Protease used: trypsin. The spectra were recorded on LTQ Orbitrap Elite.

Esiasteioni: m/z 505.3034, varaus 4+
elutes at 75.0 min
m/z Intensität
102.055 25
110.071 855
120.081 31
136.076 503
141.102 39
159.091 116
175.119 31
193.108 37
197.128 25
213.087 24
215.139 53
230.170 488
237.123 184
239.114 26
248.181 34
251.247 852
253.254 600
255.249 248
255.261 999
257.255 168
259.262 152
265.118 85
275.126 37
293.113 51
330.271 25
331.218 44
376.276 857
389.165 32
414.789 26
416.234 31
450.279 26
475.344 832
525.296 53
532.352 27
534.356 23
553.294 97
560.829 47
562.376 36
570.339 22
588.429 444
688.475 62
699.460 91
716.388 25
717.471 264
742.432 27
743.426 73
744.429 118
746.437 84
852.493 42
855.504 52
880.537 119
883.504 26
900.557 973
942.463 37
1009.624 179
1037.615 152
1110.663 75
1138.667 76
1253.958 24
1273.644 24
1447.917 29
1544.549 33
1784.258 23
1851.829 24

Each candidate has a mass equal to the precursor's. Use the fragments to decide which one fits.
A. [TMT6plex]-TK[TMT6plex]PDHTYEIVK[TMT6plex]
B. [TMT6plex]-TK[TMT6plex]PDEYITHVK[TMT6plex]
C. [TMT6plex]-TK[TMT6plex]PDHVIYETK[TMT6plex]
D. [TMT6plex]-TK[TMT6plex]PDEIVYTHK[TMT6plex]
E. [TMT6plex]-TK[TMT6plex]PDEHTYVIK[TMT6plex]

Selected: A, [TMT6plex]-TK[TMT6plex]PDHTYEIVK[TMT6plex]. Matched ions (b and y): 10 for A, 5 for B, 5 for C, 4 for D and 5 for E.

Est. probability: 99%
Interpreted peaks:
y1 +K[TMT6plex]: 376.276
y2 +V: 475.344
y3 +I: 588.429
y4 +E: 717.471
y5 +Y: 880.537
b1 +[TMT6plex]-T: 331.218
b2 +K[TMT6plex]: 688.475
b4 +PD: 900.557
b5 +H: 1037.615
b6 +T: 1138.667
y4-H2O: 699.460
b6-H2O++: 560.829
a5: 1009.624
a6: 1110.663
internal PD: 213.087
internal TY-CO: 237.123
internal HT: 239.114
internal TY: 265.118
internal YE: 293.113
immonium E: 102.055
immonium H: 110.071
immonium Y: 136.076
cleaved tag: 230.170